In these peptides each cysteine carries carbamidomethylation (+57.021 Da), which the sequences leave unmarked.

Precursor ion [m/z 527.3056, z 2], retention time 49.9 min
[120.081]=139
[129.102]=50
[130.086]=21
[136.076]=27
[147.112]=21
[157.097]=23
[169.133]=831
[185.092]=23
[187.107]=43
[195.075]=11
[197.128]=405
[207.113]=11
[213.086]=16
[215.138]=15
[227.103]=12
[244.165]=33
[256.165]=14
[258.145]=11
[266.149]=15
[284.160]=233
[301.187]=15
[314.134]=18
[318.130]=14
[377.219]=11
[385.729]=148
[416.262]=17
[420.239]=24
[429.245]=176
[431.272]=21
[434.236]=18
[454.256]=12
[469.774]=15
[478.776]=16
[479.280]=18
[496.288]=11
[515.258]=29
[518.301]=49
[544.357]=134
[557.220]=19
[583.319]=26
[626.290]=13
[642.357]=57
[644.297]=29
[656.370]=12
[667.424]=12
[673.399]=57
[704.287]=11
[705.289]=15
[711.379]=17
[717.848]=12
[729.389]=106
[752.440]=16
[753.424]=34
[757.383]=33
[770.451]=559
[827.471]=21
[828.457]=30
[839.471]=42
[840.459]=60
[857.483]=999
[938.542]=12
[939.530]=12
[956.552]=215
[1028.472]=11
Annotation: 147.112 is y1 +K; 431.272 is y3 +RQ; 544.357 is y4 +L; 673.399 is y5 +E; 770.451 is y6 +P; 385.729 is y6^2; 857.483 is y7 +S; 429.245 is y7^2; 956.552 is y8 +V; 478.776 is y8^2; 197.128 is b2 +PV; 284.160 is b3 +S; 454.256 is b8^2; 129.102 is y1-H2O; 130.086 is y1-NH3; 258.145 is y2-NH3; 656.370 is y5-NH3; 752.440 is y6-H2O; 753.424 is y6-NH3; 377.219 is y6-NH3^2; 839.471 is y7-H2O; 840.459 is y7-NH3; 420.239 is y7-H2O^2; 938.542 is y8-H2O; 939.530 is y8-NH3; 469.774 is y8-H2O^2; 266.149 is b3-H2O; 169.133 is a2; 256.165 is a3; 518.301 is parent-H2O^2; 157.097 is int(SP-CO); 185.092 is int(SP); 187.107 is int(VS); 227.103 is int(PE); 314.134 is int(SPE); 496.288 is int(PELR); 479.280 is y8^2+i
Rank 1: PVSPELRQK
Confidence: 99%
Precursor mass error: -1.1 ppm; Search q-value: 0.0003; Precursor neutral mass: 1052.597 Da; Stretches of unproven order: R7-Q8

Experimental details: The protease used was trypsin. Precursors were fragmented using HCD; instrument: Orbitrap Exploris 480.